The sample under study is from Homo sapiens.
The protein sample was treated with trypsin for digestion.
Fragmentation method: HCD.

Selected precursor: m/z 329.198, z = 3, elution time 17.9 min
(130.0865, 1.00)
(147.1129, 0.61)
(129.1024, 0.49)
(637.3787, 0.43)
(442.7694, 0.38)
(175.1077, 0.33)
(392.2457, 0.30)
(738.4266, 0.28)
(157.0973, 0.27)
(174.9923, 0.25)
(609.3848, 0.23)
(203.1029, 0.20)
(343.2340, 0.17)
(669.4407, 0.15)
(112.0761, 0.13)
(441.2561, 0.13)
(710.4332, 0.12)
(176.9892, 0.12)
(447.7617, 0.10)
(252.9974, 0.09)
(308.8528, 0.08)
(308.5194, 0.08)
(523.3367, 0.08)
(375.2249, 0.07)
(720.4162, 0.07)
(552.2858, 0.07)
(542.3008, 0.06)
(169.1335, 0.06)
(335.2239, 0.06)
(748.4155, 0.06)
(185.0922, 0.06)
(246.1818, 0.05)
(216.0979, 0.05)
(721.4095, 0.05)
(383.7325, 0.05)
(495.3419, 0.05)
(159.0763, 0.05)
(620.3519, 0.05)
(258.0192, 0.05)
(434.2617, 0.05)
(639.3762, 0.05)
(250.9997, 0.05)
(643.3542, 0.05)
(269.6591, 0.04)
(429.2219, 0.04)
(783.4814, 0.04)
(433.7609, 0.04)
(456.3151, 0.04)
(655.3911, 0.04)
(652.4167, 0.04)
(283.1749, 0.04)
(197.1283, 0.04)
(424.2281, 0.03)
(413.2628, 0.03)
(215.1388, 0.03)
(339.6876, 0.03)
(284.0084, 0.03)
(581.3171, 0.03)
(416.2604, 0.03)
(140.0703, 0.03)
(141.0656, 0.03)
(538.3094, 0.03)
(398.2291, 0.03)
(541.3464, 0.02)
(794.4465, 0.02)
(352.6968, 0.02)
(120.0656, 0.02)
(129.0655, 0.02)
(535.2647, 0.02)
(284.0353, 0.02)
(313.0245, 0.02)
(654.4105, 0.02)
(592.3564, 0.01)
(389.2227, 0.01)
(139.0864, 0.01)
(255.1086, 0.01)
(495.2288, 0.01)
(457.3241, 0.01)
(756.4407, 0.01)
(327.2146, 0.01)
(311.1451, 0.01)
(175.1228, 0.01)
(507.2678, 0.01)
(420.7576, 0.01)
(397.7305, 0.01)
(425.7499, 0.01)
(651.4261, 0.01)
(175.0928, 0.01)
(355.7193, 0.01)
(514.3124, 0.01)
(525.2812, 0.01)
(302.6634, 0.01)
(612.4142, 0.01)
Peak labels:
y1	147.1129
y2	246.1818
y3	343.2340
y4	456.3151
y5	612.4142
y6	669.4407
y6²⁺	335.2239
y7	783.4814
y7²⁺	392.2457
y8²⁺	442.7694
b2	203.1029
b6	643.3542
y1-H2O	129.1024
y1-NH3	130.0865
y6-NH3	652.4167
y7-NH3²⁺	383.7325
y8-H2O²⁺	433.7609
b2-H2O	185.0922
a2	175.1077
int. PV-CO	169.1335
int. PV	197.1283
int. TN	216.0979
int. GRL	327.2146
int. TNGR	429.2219
int. NGRL	441.2561
Rank 1: TTNGRLPVK - very strong, 99%
Theoretical neutral mass: 984.5716 Da
Matched intensity: 53%
Cleavages seen: 8 of 8
Observed mass: 984.572 Da